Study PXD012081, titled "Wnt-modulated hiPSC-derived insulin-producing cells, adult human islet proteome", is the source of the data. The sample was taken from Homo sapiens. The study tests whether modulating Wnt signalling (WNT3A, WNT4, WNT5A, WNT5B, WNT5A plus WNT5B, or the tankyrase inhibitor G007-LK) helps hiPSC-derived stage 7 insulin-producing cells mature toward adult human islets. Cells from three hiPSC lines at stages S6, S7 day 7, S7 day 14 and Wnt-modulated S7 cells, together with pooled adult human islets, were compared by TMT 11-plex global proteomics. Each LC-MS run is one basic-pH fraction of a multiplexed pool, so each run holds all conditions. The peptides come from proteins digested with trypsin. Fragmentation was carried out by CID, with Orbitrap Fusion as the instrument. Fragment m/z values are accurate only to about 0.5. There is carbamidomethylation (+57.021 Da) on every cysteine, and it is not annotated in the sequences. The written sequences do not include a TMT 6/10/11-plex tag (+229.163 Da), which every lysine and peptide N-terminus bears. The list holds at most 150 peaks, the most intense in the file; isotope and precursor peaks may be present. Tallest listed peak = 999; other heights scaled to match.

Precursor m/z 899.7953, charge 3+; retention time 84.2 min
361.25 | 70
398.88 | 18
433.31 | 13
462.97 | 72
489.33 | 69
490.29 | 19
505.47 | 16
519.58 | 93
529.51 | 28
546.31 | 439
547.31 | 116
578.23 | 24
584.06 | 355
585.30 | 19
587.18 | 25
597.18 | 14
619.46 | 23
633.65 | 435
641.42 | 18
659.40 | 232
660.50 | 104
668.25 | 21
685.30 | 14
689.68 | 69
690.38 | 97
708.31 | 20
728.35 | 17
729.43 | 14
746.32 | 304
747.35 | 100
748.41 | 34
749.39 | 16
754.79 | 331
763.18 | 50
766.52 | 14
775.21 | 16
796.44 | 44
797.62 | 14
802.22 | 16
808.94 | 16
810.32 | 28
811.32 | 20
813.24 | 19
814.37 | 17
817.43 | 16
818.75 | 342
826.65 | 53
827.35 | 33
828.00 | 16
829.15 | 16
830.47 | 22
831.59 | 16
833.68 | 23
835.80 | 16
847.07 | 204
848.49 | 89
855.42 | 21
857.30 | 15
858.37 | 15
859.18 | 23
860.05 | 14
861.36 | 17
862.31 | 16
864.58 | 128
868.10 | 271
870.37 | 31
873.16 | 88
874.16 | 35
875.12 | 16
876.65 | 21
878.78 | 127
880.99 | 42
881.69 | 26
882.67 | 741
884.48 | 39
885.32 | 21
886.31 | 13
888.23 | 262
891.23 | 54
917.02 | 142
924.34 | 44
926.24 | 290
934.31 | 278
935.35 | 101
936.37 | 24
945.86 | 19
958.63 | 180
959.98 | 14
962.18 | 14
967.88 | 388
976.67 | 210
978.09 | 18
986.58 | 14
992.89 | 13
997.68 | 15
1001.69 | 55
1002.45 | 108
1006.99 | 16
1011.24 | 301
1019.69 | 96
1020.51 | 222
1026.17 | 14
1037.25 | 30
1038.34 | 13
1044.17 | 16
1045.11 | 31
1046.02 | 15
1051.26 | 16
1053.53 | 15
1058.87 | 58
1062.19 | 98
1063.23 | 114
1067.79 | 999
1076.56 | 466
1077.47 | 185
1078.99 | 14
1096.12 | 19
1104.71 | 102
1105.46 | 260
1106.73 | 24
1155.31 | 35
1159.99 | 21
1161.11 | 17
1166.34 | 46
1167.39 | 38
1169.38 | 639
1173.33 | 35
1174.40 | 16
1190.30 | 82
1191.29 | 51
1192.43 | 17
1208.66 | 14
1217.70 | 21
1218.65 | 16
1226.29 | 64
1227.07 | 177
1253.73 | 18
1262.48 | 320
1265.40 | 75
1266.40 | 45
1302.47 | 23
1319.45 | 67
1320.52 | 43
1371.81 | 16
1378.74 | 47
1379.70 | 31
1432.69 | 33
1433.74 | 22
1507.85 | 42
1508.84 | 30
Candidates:
- HETAQQLEVLEQQSTSLGQDAR (confidence 0.99)
Formula: C109[13C]4H186N33[15N]O42; Precursor mass error: +2.7 ppm; Matched intensity: 64%; Protein: Laminin subunit alpha-5 (LAMA5, O15230); Position in protein: 2227-2248; Taxon: Homo sapiens; Order not fixed by the main ion series: H1-A4
Fragment ions: y3 361.25 | y4 489.33 | y4 13C 490.29 | b7++ 519.58 | y5 546.31 | y5 13C 547.31 | b8++ 584.06 | b9++ 633.65 | y6 659.40 | b4 668.25 | y7 746.32 | y7 13C 747.35 | b11++ 754.79 | b5 796.44 | b5 13C 797.62 | b12++ 818.75 | b13++ 882.67 | b14-H2O++ 917.02 | b6 924.34 | b14++ 926.24 | y9 934.31 | y9 13C 935.35 | b15++ 976.67 | b16-H2O++ 1011.24 | b7-NH3 or b16++ 1020.51 | b17-H2O++ 1067.79 | b17++ 1076.56 | b18++ 1105.46 | b19++ 1169.38 | y11 1190.30 | y11 13C 1191.29 | b20++ 1227.07 | b21++ 1262.48 | y12 1319.45 | y12 13C 1320.52 | b10 1378.74 | b10 13C 1379.70 | y13 1432.69 | y13 13C 1433.74 | b11 1507.85 | b11 13C 1508.84